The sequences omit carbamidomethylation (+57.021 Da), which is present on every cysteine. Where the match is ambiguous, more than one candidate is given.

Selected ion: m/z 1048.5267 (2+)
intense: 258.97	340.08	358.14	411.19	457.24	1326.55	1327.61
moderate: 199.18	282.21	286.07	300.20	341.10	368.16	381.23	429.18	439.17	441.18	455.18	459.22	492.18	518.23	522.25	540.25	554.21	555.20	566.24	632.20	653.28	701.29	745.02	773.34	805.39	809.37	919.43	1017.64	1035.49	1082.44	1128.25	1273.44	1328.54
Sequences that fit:
#1 EEVVVTIPFYNGTELEEK [0.90]
Mods: none
Theoretical neutral mass: 2095.0361 Da
Matched intensity: 50%
Organism: Trichodesmium erythraeum
What each peak is:
mz,ion
258.97,b(2)
340.08,b(3)-H2O
358.14,b(3)
429.18,a(4)
439.17,b(4)-H2O
457.24,b(4)
518.23,y(4)
805.39,y(7)
919.43,y(8)
1082.44,y(9)
1326.55,y(11)
1327.61,y(11) 13C

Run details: The sample under study is from Trichodesmium erythraeum IMS101. Sample details: strain: IMS101. The protease here was trypsin. What were the spectra measured on? Orbitrap Fusion. Fragment tolerance: 0.5 m/z.